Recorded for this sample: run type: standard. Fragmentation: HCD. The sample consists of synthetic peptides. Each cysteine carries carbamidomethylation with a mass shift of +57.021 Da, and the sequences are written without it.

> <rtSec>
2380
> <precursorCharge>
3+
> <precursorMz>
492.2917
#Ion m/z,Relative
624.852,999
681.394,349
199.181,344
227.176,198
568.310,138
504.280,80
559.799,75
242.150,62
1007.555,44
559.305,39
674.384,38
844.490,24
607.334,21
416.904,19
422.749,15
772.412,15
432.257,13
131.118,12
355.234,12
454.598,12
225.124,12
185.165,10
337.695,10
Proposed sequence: ILLQYGILEREK
Certainty: 0.99
Formula: C68H115N17O19 | Calculated mass: 1473.8555 Da | Precursor error: -1.5 ppm | Bond coverage: 7 of 11 | Precursor neutral mass: 1473.853 Da | Order taken from the database: G6-I7, L8-E9, R10-K12
Ion assignments: y10^2 = 624.85, y11^2 = 681.39, a2 = 199.18, b2 = 227.18, y9^2 = 568.31, y8^2 = 504.28, y9-NH3^2 = 559.80, int(LQ) = 242.15, y8 = 1007.56, y9-H2O^2 = 559.31, y5 = 674.38, y7 = 844.49, y10^3 = 416.90, y7^2 = 422.75, y3 = 432.26, int(LLQ) = 355.23, y11^3 = 454.60, y5^2 = 337.70